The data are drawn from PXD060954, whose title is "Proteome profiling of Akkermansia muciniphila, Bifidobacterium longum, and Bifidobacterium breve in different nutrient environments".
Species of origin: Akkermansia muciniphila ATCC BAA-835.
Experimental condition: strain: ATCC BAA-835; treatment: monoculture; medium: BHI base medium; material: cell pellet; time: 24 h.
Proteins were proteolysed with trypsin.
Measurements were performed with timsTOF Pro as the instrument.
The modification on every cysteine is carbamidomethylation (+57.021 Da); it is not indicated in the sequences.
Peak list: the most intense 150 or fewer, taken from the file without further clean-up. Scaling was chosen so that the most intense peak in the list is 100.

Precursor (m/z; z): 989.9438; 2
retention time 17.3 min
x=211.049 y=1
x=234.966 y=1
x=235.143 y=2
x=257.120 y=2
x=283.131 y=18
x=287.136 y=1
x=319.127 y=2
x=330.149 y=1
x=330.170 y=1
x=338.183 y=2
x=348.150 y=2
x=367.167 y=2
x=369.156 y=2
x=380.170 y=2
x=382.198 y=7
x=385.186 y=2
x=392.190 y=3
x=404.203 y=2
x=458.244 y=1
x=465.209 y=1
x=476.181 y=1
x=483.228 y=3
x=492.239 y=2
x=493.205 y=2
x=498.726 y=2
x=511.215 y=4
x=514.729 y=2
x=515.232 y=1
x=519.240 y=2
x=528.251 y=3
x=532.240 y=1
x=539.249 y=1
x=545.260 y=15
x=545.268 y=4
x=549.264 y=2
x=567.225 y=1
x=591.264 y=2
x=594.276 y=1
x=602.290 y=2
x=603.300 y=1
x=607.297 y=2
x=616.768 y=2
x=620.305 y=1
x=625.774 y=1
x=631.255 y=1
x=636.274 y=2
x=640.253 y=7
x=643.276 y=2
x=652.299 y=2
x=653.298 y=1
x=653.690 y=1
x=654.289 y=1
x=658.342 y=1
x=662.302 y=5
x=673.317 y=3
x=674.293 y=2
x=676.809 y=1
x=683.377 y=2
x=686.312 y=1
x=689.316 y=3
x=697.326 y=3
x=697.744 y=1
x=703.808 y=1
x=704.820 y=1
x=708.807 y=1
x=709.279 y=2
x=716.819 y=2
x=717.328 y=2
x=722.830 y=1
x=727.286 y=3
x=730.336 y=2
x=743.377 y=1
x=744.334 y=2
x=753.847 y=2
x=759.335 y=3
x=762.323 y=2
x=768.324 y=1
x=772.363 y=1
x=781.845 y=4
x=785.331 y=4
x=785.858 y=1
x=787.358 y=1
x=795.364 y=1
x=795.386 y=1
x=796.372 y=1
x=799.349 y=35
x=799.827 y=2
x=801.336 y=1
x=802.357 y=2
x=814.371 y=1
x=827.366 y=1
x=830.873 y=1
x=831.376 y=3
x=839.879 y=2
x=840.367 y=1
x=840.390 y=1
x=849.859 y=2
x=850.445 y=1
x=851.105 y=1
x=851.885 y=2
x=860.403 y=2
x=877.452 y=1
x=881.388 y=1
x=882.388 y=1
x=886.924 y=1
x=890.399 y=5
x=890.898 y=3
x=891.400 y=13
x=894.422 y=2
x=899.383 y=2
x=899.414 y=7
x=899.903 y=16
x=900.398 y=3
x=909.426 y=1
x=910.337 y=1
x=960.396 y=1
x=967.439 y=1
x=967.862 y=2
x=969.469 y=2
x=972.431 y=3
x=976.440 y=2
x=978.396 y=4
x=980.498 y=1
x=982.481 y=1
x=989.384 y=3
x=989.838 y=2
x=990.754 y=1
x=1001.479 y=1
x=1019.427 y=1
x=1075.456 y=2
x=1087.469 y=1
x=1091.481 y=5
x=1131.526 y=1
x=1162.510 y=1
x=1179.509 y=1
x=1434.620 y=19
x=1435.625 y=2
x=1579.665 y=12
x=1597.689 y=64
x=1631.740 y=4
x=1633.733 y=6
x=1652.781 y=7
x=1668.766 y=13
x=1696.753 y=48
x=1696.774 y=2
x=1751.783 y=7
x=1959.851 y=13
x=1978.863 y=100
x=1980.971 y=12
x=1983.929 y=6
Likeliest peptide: EFAYESNHLSAGQYVTY (confidence 0.99)
Mods: none
Chemical formula: C90H123N21O30
Calculated monoisotopic mass: 1977.8745 Da
Mass error: -0.7 ppm
Explained intensity: 45%
Backbone bonds with an ion: 13 of 16
Protein: Small ribosomal subunit protein bS6 (rpsF, B2UL25)
Species: Akkermansia muciniphila
Observed mass: 1977.873 Da
Order not shown by the fragments: E1-F2, N7-H8, S10-A11
Peak annotations:
mz,ion
283.131,y2
330.149,b3-H2O
338.183,int. HLS
348.150,b3
382.198,y3
493.205,b4-H2O
511.215,b4
545.260,y4
616.768,b11-NH3^2
640.253,b5
673.317,y5
708.807,b13-H2O^2
709.279,b6-H2O
727.286,b6
730.336,y6
799.349,b14^2
839.879,b15-H2O^2
840.367,b15-NH3^2
851.885,y15^2
890.399,b16-H2O^2
890.898,b16-H2O^2 13C
899.414,b16^2
960.396,b8-H2O
978.396,b8
1001.479,y9
1091.481,b9
1434.620,b13
1435.625,b13 13C
1579.665,b14-H2O
1597.689,b14
1631.740,y14
1668.766,a15
1696.753,b15